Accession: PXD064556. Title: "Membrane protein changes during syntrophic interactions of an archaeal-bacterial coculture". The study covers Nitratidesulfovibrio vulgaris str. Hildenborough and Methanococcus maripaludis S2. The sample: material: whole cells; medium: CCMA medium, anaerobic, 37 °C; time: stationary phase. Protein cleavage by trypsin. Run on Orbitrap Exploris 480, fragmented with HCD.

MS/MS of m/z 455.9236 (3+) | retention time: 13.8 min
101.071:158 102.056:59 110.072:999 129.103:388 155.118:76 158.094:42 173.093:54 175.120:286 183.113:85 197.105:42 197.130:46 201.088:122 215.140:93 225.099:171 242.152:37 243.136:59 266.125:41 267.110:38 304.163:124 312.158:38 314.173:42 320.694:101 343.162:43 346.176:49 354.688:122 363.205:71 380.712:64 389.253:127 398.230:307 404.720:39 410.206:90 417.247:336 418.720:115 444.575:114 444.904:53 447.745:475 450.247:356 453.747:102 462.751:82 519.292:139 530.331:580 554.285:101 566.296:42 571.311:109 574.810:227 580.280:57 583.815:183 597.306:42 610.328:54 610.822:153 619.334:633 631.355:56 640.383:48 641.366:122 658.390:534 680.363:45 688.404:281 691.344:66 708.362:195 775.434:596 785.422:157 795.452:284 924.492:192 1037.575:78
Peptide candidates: {"KAEIEHQLLER": 0.50, "KAELEHQLLER": 0.50}
The I/L forms fit the peaks equally well.
Precursor neutral mass: 1364.749 Da
Fragment ions, taking the likeliest candidate:
- 101.071: Q immonium
- 102.056: E immonium
- 110.072: H immonium
- 158.094: y1-NH3+
- 173.093: int(AE-CO)
- 175.120: y1+
- 183.113: b2-NH3+
- 201.088: int(AE)
- 215.140: int(EI-CO)
- 242.152: int(QL)
- 243.136: int(EI)
- 266.125: int(HQ)
- 267.110: int(EH)
- 304.163: y2+
- 312.158: b3-NH3+
- 314.173: int(AEI)
- 320.694: y5-H2O++
- 346.176: b6-NH3++
- 354.688: b6++
- 398.230: y6++
- 410.206: b7-NH3++
- 417.247: y3+
- 418.720: b7++
- 450.247: prec-NH3+++
- 453.747: y7-H2O++
- 462.751: y7++
- 519.292: y8++
- 530.331: y4+
- 554.285: b5-NH3+
- 571.311: b5+
- 574.810: y9-H2O++
- 583.815: y9++
- 610.328: y10-H2O++
- 610.822: y10-NH3++
- 619.334: y10++
- 640.383: y5-H2O+
- 641.366: y5-NH3+
- 658.390: y5+
- 691.344: b6-NH3+
- 795.452: y6+
- 924.492: y7+
- 1037.575: y8+